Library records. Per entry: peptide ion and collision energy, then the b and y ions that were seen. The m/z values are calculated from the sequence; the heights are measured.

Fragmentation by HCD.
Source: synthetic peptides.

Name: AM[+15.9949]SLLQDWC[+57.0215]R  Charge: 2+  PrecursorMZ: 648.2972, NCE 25
175.119 <420> (y1)
219.080 <420> (b2)
306.112 <280> (b3)
335.150 <150> (y2)
419.196 <220> (b4)
521.229 <180> (y3)
532.280 <130> (b5)
612.779 <50> (y9^2+)
636.256 <280> (y4)
660.339 <40> (b6)
764.314 <689> (y5)
877.398 <709> (y6)
990.483 <210> (y7)
1077.515 <999> (y8)
1121.475 <40> (b9)

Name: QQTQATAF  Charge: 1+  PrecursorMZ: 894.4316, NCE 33
166.086 <135> (y1)
257.124 <837> (b2)
358.172 <999> (b3)
486.231 <243> (b4)
557.268 <364> (b5)
729.353 <189> (b7)

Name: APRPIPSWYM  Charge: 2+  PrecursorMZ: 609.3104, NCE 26
150.058 <130> (y1)
313.122 <410> (y2)
316.698 <20> (b6^2+)
325.198 <40> (b3)
453.253 <180> (b8^2+)
499.201 <20> (y3)
534.785 <260> (b9^2+)
632.388 <10> (b6)
683.286 <150> (y5)
719.420 <190> (b7)
893.423 <20> (y7)
905.499 <999> (b8)
1068.562 <190> (b9)

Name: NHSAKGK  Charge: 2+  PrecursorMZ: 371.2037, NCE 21
147.113 <70> (y1)
204.134 <160> (y2)
252.109 <819> (b2)
314.182 <490> (y6^2+)
332.229 <40> (y3)
339.141 <70> (b3)
403.266 <120> (y4)
410.178 <30> (b4)
490.298 <999> (y5)
538.273 <70> (b5)
595.295 <60> (b6)
627.357 <30> (y6)

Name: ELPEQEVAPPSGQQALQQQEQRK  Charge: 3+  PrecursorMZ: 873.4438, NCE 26
243.134 <20> (b2)
597.288 <10> (b5)
726.330 <20> (b6)
813.421 <40> (y14^2+)
825.399 <30> (b7)
861.948 <999> (y15^2+)
896.436 <40> (b8)
897.466 <529> (y16^2+)
947.000 <220> (y17^2+)
1011.522 <160> (y18^2+)
1075.551 <80> (y19^2+)
1140.072 <20> (y20^2+)
1188.599 <70> (y21^2+)

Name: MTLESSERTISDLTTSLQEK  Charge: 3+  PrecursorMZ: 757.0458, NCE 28
147.113 <90> (y1)
233.095 <330> (b2)
276.155 <40> (y2)
346.180 <30> (b3)
404.214 <50> (y3)
475.222 <50> (b4)
517.298 <30> (y4)
518.242 <40> (b9^2+)
604.330 <110> (y5)
618.300 <30> (b11^2+)
675.814 <120> (b12^2+)
705.378 <270> (y6)
746.404 <50> (y13^2+)
806.425 <360> (y7)
810.926 <80> (y14^2+)
833.404 <100> (b15^2+)
854.442 <210> (y15^2+)
897.958 <719> (y16^2+)
919.509 <120> (y8)
962.479 <799> (y17^2+)
1019.021 <999> (y18^2+)
1034.536 <90> (y9)
1035.478 <100> (b9)
1069.545 <360> (y19^2+)
1121.568 <260> (y10)

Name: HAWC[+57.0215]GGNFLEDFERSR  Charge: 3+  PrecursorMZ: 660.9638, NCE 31
175.119 <30> (y1)
209.103 <509> (b2)
209.630 <30> (y3^2+)
262.151 <20> (y2)
347.685 <100> (y5^2+)
395.183 <60> (b3)
405.199 <40> (y6^2+)
418.252 <30> (y3)
685.328 <30> (y11^2+)
694.363 <100> (y5)
713.839 <160> (y12^2+)
783.299 <30> (b7)
793.854 <350> (y13^2+)
809.390 <30> (y6)
886.894 <999> (y14^2+)
922.413 <579> (y15^2+)
930.368 <20> (b8)

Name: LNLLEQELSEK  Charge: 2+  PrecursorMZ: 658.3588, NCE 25
147.113 <50> (y1)
228.134 <999> (b2)
276.155 <40> (y2)
341.218 <639> (b3)
363.187 <230> (y3)
454.302 <110> (b4)
476.271 <80> (y4)
488.253 <20> (y8^2+)
544.795 <130> (y9^2+)
583.345 <50> (b5)
601.817 <60> (y10^2+)
605.314 <100> (y5)
711.404 <20> (b6)
733.373 <240> (y6)
840.446 <30> (b7)
862.415 <749> (y7)
953.530 <30> (b8)
975.499 <559> (y8)
1088.583 <400> (y9)
1202.626 <70> (y10)

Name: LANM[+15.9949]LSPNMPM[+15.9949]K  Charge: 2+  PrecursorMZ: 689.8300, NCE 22
147.113 <87> (y1)
185.128 <65> (b2)
299.171 <130> (b3)
391.201 <760> (y3)
446.207 <282> (b4)
522.241 <65> (y4)
540.748 <43> (y9^2+)
559.291 <391> (b5)
597.769 <890> (y10^2+)
633.288 <174> (y11^2+)
646.323 <282> (b6)
733.337 <934> (y6)
820.369 <999> (y7)
857.419 <43> (b8)
933.453 <413> (y8)
988.459 <391> (b9)
1080.489 <109> (y9)
1194.532 <43> (y10)
1232.547 <22> (b11)

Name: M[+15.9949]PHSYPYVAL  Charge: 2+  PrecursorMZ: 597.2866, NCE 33
132.102 <490> (y1)
203.139 <619> (y2)
316.628 <50> (b5^2+)
365.155 <310> (b6^2+)
382.154 <80> (b3)
446.687 <70> (b7^2+)
469.186 <70> (b4)
496.221 <30> (b8^2+)
632.250 <649> (b5)
729.302 <110> (b6)
892.366 <999> (b7)
991.434 <220> (b8)
1062.471 <70> (b9)

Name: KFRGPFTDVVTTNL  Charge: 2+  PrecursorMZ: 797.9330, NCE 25
132.102 <20> (y1)
246.145 <500> (y2)
347.193 <290> (y3)
432.272 <70> (b3)
448.240 <420> (y4)
475.248 <80> (b8^2+)
489.293 <20> (b4)
524.782 <390> (b9^2+)
547.309 <120> (y5)
574.317 <629> (b10^2+)
624.840 <589> (b11^2+)
646.377 <100> (y6)
675.364 <629> (b12^2+)
732.386 <999> (b13^2+)
834.462 <50> (b7)
949.489 <370> (b8)
1048.557 <360> (b9)
1147.626 <869> (b10)
1248.674 <170> (b11)
1349.721 <90> (b12)
1466.764 <30> (y13)

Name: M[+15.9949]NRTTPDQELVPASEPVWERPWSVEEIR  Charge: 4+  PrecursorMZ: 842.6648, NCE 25
480.714 <24> (b8^2+)
545.235 <329> (b9^2+)
601.777 <256> (b10^2+)
620.282 <61> (b5)
651.311 <122> (b11^2+)
689.681 <305> (y17^3+)
722.704 <24> (y18^3+)
832.362 <24> (b7)
841.936 <146> (y13^2+)
843.394 <85> (b15^2+)
906.457 <24> (y14^2+)
949.973 <61> (y15^2+)
950.475 <61> (y24^3+)
960.420 <12> (b8)
985.492 <37> (y16^2+)
1034.018 <999> (y17^2+)
1083.553 <61> (y18^2+)
1089.463 <73> (b9)
1140.095 <12> (y19^2+)
1202.547 <49> (b10)
1301.615 <134> (b11)

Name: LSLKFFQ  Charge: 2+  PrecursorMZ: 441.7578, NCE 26
147.076 <290> (y1)
201.123 <330> (b2)
294.145 <100> (y2)
314.207 <20> (b3)
341.700 <10> (y5^2+)
441.213 <60> (y3)
442.302 <70> (b4)
569.308 <250> (y4)
589.371 <80> (b5)
682.392 <689> (y5)
736.439 <130> (b6)
769.424 <999> (y6)

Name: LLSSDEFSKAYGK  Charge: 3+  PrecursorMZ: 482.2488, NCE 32
147.113 <170> (y1)
204.134 <330> (y2)
227.175 <260> (b2)
314.207 <10> (b3)
327.184 <10> (y6^2+)
367.198 <240> (y3)
400.719 <80> (y7^2+)
438.235 <290> (y4)
465.240 <120> (y8^2+)
522.753 <300> (y9^2+)
566.269 <300> (y10^2+)
609.786 <999> (y11^2+)
653.362 <480> (y6)
666.328 <180> (y12^2+)
800.430 <460> (y7)
929.473 <190> (y8)
1044.500 <230> (y9)
1131.532 <80> (y10)
1218.564 <50> (y11)